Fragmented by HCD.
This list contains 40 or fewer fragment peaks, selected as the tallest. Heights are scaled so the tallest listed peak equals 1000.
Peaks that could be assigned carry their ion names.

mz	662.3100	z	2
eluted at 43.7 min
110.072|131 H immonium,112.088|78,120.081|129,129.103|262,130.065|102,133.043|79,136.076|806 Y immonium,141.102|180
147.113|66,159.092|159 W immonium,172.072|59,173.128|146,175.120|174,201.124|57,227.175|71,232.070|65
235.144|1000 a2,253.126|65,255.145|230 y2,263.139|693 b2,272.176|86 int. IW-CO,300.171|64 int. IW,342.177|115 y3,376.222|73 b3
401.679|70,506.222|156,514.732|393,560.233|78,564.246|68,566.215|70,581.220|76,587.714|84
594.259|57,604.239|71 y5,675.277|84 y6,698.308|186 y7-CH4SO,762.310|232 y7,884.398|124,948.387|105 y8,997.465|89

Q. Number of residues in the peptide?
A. The peptide is 11 residues long.

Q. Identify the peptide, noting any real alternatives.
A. {"YVIWSADM(ox)SHV": "90%"}

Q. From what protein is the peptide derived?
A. Coatomer subunit alpha (COPA, P53621), residues 493 to 503.

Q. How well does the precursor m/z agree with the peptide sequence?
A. We calculate m/z 662.3055, so the error is +6.7 ppm.